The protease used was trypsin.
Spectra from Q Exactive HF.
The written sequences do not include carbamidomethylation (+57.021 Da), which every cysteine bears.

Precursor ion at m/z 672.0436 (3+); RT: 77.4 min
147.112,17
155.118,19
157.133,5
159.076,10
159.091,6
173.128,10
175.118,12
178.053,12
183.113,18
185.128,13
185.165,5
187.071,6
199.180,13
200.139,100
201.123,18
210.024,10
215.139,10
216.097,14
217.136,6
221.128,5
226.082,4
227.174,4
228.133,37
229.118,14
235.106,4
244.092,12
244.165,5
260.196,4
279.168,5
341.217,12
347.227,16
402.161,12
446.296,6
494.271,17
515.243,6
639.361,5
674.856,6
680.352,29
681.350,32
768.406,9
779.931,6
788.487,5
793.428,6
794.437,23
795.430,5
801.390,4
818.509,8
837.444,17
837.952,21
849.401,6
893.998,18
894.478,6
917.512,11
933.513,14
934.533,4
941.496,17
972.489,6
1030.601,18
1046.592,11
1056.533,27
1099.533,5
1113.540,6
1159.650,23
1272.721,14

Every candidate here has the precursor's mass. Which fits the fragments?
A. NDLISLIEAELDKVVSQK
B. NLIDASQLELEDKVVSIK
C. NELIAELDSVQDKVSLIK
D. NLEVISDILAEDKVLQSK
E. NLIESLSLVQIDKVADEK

(B)
b and y ions with a match: 2 for A, 14 for B, 3 for C, 4 for D and 5 for E.

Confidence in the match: 0.99
Peak labels:
* 147.112 = y1
* 260.196 = y2
* 347.227 = y3
* 446.296 = y4
* 788.487 = y7
* 917.512 = y8
* 1030.601 = y9
* 1159.650 = y10
* 1272.721 = y11
* 779.931 = y14²⁺
* 837.444 = y15²⁺
* 893.998 = y16²⁺
* 228.133 = b2
* 341.217 = b3
* 215.139 = y4-NH3²⁺
* 200.139 = a2
* 402.161 = internal DASQ
* 837.952 = y15²⁺ M+1